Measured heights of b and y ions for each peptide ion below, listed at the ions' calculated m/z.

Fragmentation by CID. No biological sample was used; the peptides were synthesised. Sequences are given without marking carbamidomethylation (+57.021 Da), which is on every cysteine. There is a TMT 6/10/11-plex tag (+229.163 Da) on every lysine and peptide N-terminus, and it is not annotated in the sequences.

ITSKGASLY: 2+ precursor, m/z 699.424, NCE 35
mass 552.34 | rel_int 100 | ann b7++; mass 608.89 | rel_int 71 | ann b8++; mass 508.83 | rel_int 39 | ann b6++; mass 1055.59 | rel_int 38 | ann y8; mass 343.25 | rel_int 15 | ann b1;
mass 444.80 | rel_int 15 | ann b4++; mass 473.31 | rel_int 11 | ann b5++; mass 954.55 | rel_int 11 | ann y7; mass 444.30 | rel_int 7 | ann b2; mass 867.51 | rel_int 5 | ann y6;
mass 531.33 | rel_int 4 | ann b3; mass 888.59 | rel_int 2 | ann b4; mass 945.61 | rel_int 2 | ann b5; mass 1016.65 | rel_int 2 | ann b6; mass 1103.68 | rel_int 2 | ann b7

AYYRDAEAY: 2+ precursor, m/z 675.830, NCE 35
mass 549.77 | rel_int 100 | ann b7++; mass 449.73 | rel_int 78 | ann b5++; mass 585.29 | rel_int 41 | ann b8++; mass 1050.45 | rel_int 17 | ann y8; mass 627.33 | rel_int 14 | ann b3;
mass 464.27 | rel_int 12 | ann b2; mass 485.25 | rel_int 11 | ann b6++; mass 392.22 | rel_int 10 | ann b4++; mass 301.21 | rel_int 8 | ann b1; mass 887.39 | rel_int 8 | ann y7;
mass 1098.54 | rel_int 5 | ann b7; mass 253.12 | rel_int 4 | ann y2; mass 724.33 | rel_int 3 | ann y6; mass 1169.58 | rel_int 3 | ann b8; mass 783.44 | rel_int 2 | ann b4;
mass 898.46 | rel_int 2 | ann b5; mass 969.50 | rel_int 1 | ann b6

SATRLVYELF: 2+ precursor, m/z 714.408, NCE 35
mass 575.33 | rel_int 100 | ann b8++; mass 631.87 | rel_int 100 | ann b9++; mass 510.81 | rel_int 10 | ann b7++; mass 1149.65 | rel_int 10 | ann b8; mass 670.34 | rel_int 9 | ann y5;
mass 857.54 | rel_int 7 | ann b6; mass 1020.60 | rel_int 6 | ann b7; mass 470.27 | rel_int 5 | ann y7++; mass 379.74 | rel_int 4 | ann b5++; mass 1111.61 | rel_int 4 | ann y9;
mass 317.20 | rel_int 3 | ann b1; mass 429.27 | rel_int 3 | ann b6++; mass 520.79 | rel_int 3 | ann y8++; mass 279.17 | rel_int 2 | ann y2; mass 556.31 | rel_int 2 | ann y9++;
mass 571.28 | rel_int 2 | ann y4; mass 645.39 | rel_int 2 | ann b4; mass 758.47 | rel_int 2 | ann b5; mass 939.53 | rel_int 2 | ann y7; mass 1040.58 | rel_int 2 | ann y8;
mass 388.24 | rel_int 1 | ann b2; mass 489.29 | rel_int 1 | ann b3; mass 1262.73 | rel_int 1 | ann b9

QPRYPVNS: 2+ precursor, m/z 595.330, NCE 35
mass 542.81 | rel_int 100 | ann b7++; mass 832.43 | rel_int 70 | ann y7; mass 358.23 | rel_int 40 | ann b1; mass 485.79 | rel_int 20 | ann b6++; mass 579.28 | rel_int 13 | ann y5;
mass 970.57 | rel_int 8 | ann b6; mass 416.21 | rel_int 7 | ann y4; mass 611.38 | rel_int 6 | ann b3; mass 774.45 | rel_int 6 | ann b4; mass 387.73 | rel_int 5 | ann b4++;
mass 220.09 | rel_int 4 | ann y2; mass 436.25 | rel_int 3 | ann b5++; mass 455.28 | rel_int 2 | ann b2